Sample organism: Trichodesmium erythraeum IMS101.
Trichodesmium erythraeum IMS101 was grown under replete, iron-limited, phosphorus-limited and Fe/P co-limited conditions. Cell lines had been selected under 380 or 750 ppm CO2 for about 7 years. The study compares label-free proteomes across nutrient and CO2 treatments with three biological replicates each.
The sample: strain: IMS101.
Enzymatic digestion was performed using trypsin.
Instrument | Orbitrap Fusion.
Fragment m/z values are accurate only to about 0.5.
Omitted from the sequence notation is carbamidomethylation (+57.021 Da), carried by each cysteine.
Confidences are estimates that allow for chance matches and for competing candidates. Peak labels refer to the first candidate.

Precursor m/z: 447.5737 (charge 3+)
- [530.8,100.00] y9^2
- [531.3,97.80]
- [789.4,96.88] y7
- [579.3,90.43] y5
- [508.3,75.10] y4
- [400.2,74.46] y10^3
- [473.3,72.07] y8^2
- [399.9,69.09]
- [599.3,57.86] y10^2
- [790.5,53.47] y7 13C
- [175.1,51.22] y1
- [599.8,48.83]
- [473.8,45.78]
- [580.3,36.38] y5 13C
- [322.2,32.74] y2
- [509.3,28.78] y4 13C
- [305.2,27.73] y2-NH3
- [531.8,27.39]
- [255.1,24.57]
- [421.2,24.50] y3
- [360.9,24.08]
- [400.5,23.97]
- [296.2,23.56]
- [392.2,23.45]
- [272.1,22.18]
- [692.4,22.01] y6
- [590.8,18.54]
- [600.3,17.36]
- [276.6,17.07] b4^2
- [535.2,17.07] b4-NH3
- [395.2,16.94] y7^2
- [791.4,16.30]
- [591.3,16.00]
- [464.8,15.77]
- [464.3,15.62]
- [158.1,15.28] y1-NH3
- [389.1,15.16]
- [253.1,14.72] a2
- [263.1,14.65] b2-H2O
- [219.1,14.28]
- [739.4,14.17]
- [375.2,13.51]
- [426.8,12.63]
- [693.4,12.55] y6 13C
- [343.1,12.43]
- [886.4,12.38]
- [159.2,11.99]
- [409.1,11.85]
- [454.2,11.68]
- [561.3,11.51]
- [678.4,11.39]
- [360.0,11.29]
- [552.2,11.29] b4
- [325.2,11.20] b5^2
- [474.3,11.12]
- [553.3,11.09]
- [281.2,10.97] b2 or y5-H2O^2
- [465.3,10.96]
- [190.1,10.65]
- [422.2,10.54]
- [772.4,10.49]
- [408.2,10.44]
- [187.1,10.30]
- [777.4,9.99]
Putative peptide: [+42.0106]-THDRPLASVFR
Reliability: firm, 99%
Other contenders: none
Calculated monoisotopic mass: 1339.6997 Da
Intensity explained: 55%
Cleavages seen: 10 of 10
Observed mass: 1339.699 Da
Order not fixed by the main ion series: none